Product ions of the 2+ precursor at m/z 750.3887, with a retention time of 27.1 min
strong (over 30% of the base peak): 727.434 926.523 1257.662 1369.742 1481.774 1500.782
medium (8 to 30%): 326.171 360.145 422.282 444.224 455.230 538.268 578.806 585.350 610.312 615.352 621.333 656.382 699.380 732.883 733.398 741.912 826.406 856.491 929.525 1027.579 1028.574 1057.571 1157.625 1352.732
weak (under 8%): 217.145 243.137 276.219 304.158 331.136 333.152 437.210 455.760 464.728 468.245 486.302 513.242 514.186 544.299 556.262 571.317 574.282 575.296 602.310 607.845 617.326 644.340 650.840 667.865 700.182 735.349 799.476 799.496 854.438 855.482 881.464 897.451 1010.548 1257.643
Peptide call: ELTETAQAAYFKK
Estimated confidence: firm
Competing matches: -
Monoisotopic mass: 1498.7668 Da | Mass error: -2.6 ppm | Matched intensity: 27% | Cleavages seen: 9 of 12
Interpreted peaks: y6 (727.434) | y8 (926.523) | y3 (422.282) | y9 isotope (1028.574) | y9 (1027.579) | y4 (585.350) | y5 (656.382) | b3-H2O (326.171) | b8-H2O (826.406) | y10^2+ (578.806) | y12-H2O (1352.732) | b5-H2O (556.262) | y7 (855.482) | y11 (1257.643) | b5 (574.282) | b2 (243.137) | y9-NH3 (1010.548) | b9-H2O (897.451)

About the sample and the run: The sample was sourced from Arabidopsis thaliana. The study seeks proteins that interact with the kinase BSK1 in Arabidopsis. Conditions of this sample: material: seedlings; time: 10 days; extract: anti-GFP immunoprecipitation. The proteins had been digested by trypsin. Data were collected with CID fragmentation on timsTOF Pro.